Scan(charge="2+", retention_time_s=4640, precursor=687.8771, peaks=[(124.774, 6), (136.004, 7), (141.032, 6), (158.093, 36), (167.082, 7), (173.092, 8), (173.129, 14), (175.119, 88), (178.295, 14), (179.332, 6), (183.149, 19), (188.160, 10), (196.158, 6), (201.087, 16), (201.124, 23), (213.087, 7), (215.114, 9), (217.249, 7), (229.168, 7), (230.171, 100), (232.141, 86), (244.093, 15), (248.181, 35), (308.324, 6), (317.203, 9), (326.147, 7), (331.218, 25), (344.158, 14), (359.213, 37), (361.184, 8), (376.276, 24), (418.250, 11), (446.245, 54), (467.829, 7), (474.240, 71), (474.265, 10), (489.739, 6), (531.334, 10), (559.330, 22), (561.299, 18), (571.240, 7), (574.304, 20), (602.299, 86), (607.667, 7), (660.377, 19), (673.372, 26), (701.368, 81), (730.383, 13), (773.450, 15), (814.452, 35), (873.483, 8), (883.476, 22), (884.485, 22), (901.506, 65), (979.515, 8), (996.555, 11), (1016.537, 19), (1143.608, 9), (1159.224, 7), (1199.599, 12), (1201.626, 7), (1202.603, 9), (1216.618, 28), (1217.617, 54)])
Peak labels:
175.119,y(1) +R
232.141,y(2) +G
361.184,y(3) +E
474.265,y(4) +L
561.299,y(5) +S
773.450,y(7) +VL
901.506,y(8) +Q
1016.537,y(9) +D
359.213,b(1) +(+229.16)-E
474.240,b(2) +D
602.299,b(3) +Q
701.368,b(4) +V
814.452,b(5) +L
1143.608,b(8) +SLE
158.093,y(1)-NH3
215.114,y(2)-NH3
344.158,y(3)-NH3
884.485,y(8)-NH3
883.476,b(6)-H2O
996.555,b(7)-H2O
331.218,a(1)
446.245,a(2)
574.304,a(3)
673.372,a(4)
173.129,int. LS-CO
201.124,int. LS
244.093,int. DQ
230.171,whole tag
ID: (+229.16)-EDQVLSLEGR [99%]
Modifications: a TMT 6/10/11-plex tag on the N-terminus
Formula: C55[13C]4H100N15[15N]O21
Monoisotopic mass: 1373.7353 Da
Explained intensity: 70%
Cleavages seen: 9 of 9
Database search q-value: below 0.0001
Source protein: Probable proline--tRNA ligase, mitochondrial (Pars2, Q8CFI5)
Protein positions: 53-62
Precursor neutral mass: 1373.740 Da

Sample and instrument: Taxonomy: Mus musculus. Sample details: material: spinal cord, Triton X-100 insoluble fraction; extract: 0.5% Triton X-100 insoluble fraction. The sample was digested using trypsin. The instrument used was Orbitrap Fusion Lumos.